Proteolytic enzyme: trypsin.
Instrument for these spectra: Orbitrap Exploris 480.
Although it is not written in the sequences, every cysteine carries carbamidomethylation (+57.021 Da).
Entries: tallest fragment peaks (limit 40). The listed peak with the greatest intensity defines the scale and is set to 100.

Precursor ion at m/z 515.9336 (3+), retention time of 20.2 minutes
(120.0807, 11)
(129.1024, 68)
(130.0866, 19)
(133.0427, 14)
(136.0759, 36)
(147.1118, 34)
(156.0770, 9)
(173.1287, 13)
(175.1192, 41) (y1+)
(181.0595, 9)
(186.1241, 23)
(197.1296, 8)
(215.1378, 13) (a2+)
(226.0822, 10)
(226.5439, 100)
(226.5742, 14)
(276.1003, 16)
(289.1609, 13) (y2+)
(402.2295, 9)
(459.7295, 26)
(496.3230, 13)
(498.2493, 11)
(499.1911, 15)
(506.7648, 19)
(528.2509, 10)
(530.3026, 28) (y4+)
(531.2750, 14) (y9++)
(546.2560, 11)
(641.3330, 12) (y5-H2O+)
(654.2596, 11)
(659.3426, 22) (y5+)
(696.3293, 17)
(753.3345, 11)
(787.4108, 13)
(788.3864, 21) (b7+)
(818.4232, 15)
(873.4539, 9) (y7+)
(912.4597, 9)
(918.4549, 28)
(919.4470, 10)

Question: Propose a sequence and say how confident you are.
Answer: LEKNTSDVEQINR
Confidence: 0.99